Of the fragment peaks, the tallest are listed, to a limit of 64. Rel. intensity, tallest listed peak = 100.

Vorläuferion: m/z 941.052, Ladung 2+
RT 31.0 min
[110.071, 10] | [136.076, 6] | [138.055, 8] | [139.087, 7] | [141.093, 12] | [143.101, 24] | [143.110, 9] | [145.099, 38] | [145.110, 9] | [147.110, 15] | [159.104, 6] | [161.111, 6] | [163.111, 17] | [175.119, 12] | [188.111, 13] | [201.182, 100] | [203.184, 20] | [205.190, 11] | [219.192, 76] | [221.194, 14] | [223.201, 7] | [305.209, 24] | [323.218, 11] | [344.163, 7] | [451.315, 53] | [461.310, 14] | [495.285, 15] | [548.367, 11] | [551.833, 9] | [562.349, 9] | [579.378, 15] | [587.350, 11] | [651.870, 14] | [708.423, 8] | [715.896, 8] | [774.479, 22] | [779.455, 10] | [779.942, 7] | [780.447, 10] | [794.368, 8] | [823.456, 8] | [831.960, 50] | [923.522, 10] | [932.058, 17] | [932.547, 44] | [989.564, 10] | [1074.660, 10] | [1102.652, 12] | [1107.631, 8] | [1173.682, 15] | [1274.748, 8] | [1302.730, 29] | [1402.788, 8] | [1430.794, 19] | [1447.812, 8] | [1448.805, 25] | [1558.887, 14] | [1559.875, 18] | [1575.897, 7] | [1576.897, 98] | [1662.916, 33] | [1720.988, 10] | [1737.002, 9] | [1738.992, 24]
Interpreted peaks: 451.315 [y1 +K(itraq8)], 579.378 [y2 +Q], 708.423 [y3 +E], 779.455 [y4 +A], 1107.631 [y7 +SQL], 461.310 [b1 +(itraq8)-R], 774.479 [b4 +ALE], 989.564 [b6 +SQ], 495.285 [b6++], 1102.652 [b7 +L], 551.833 [b7++], 1173.682 [b8 +A], 587.350 [b8++], 1302.730 [b9 +E], 651.870 [b9++], 1430.794 [b10 +Q], 715.896 [b10++], 562.349 [y2-NH3], 1402.788 [y10-H2O], 1074.660 [a7], 932.058 [precursor-H2O++], 932.547 [precursor-NH3++]
Best candidate: (itraq8)-RALESQLAEQK(itraq8)
Reliability: firm, 99%
Not ruled out: none found
Monoisotopic mass: 1880.0941 Da
Matched intensity: 30%
Bond coverage: 7 of 10
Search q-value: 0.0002
Source protein: Putative myosin heavy chain, non-muscle-like (C7M84_023302, A0A3R7MQU7)
Protein positions: 1064-1074
Protein's organism: Penaeus vannamei
Precursor neutral mass: 1880.089 Da
Residues whose order the peaks leave open: A2-E4, S5-Q6

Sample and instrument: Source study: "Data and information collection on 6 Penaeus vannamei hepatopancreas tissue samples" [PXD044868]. The biological material was derived from Penaeus vannamei. The proteins were cleaved with trypsin. Instrument for these spectra: Q Exactive HF.